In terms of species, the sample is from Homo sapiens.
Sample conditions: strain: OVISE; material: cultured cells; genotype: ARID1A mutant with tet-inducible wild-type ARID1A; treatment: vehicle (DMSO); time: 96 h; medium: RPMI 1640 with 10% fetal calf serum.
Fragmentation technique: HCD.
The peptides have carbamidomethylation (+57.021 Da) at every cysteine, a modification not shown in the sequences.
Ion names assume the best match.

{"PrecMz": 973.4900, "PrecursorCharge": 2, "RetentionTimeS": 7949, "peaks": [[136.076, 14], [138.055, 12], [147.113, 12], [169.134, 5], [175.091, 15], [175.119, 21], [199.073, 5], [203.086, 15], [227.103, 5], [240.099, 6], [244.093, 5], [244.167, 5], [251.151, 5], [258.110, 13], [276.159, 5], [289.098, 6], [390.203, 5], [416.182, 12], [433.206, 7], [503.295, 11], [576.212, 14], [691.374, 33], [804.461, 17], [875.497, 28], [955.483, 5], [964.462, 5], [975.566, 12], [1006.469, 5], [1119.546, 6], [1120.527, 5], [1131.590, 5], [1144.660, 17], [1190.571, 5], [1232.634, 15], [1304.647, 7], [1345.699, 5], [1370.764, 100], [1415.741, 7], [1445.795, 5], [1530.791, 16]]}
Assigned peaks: {"175.119": "y1 +R", "503.295": "y4 +NTL", "691.374": "y6 +ST", "804.461": "y7 +I", "875.497": "y8 +A", "1144.660": "y11 +GIV", "1370.764": "y13 +PE", "1530.791": "y14 +C", "416.182": "b4", "576.212": "b5 +C", "227.103": "internal-PE", "240.099": "internal-EQ-18", "258.110": "internal-EQ", "289.098": "internal-QC"}
Putative IDs:
1) ASEQCPEGIVAISTNTLR (probable, 90%)
Calculated mass: 1944.9575 Da; Explained intensity: 60%; Backbone bonds with an ion: 8 of 17; Protein: Splicing factor 3B subunit 3 (SF3B3, Q15393); Taxon: Homo sapiens; Order taken from the database: A1-Q4, P6-E7, G8-V10, S13-T14, N15-L17